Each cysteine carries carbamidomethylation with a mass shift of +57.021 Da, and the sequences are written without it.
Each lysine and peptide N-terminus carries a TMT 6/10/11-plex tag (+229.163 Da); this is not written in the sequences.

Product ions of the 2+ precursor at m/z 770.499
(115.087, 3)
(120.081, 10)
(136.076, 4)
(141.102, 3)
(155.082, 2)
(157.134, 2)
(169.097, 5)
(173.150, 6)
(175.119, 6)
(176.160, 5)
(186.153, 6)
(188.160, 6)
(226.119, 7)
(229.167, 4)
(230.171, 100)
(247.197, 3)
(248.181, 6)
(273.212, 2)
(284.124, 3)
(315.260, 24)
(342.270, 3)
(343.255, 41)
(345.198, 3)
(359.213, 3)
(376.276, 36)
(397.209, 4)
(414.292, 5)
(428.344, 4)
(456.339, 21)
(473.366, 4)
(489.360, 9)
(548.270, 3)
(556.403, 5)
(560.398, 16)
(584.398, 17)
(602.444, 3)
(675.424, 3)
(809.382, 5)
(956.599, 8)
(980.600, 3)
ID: LLQPAIDAIK
Est. probability: 99%
Share of listed intensity explained: 76%; Cleavages seen: 7 of 9; Observed mass: 1538.983 Da; Order not fixed by the main ion series: P4-I6
Assignments: 141.10 [PA-CO internal], 169.10 [PA internal], 226.12 [QP internal], 230.17 [cleaved tag], 315.26 [a1], 343.26 [b1], 376.28 [y1], 397.21 [PAID internal], 428.34 [a2], 456.34 [b2], 489.36 [y2], 556.40 [a3], 560.40 [y3], 584.40 [b3], 675.42 [y4], 956.60 [y7], 980.60 [b7]

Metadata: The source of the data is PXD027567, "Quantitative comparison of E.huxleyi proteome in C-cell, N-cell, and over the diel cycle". Sample source (organism): Emiliania huxleyi. The protease here was trypsin. Acquired on Q Exactive HF with HCD.